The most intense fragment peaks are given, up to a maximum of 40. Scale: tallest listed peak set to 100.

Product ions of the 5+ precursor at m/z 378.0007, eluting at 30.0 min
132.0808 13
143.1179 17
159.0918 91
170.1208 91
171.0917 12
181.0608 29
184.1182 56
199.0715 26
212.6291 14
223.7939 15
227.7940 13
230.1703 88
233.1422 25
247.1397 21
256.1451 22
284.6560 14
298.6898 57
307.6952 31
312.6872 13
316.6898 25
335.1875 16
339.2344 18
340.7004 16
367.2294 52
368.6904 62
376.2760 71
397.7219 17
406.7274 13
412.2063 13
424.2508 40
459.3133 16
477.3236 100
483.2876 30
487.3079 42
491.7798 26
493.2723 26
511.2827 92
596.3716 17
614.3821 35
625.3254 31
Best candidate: [+229.1629]-HGSWGSGLNM[+15.9949]HTK[+229.1629], 95% or [+229.1629]-HGSW[+15.9949]GSGLNMHTK[+229.1629], 5%
Localization is not certain.
Mods: a TMT 6/10/11-plex tag on the N-terminus, oxidation on M10 and a TMT 6/10/11-plex tag on K13
Formula: C76[13C]8H130N22[15N]2O23S
Intensity explained: 68%
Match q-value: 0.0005
Measured neutral mass: 1884.967 Da
Fragment matches under the best match:
159.0918 → Imm-W
184.1182 → b1^2
212.6291 → b2^2
230.1703 → intact tag
247.1397 → b3-H2O^2
256.1451 → b3^2
298.6898 → y3-H2O^2
307.6952 → y3^2
339.2344 → a1
367.2294 → b1
368.6904 → b5-H2O^2
376.2760 → y1
412.2063 → b6-H2O^2
424.2508 → b2
459.3133 → y2-H2O
477.3236 → y2
483.2876 → a3
493.2723 → b3-H2O
511.2827 → b3
596.3716 → y3-H2O
614.3821 → y3

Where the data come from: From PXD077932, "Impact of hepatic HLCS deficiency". Sampled organism(s): Mus musculus. Liver lysed in 8 M urea/TEAB, digested with LysC and trypsin, TMT 10-plex labelled, basic pH reverse-phase fractionation into 24 fractions, each run 2 h on Easy nLC 1200 with Orbitrap Fusion Lumos, HCD MS2. Recorded for this sample: run type: fraction series; material: liver; genotype: Hlcs floxed; time: 24 h fasted; tmt mix: eGFP-injected control and iCre-injected Hlcs liver knockout; fraction: 6. Digested with trypsin. MS2 spectra: HCD, acquired on Orbitrap Fusion Lumos.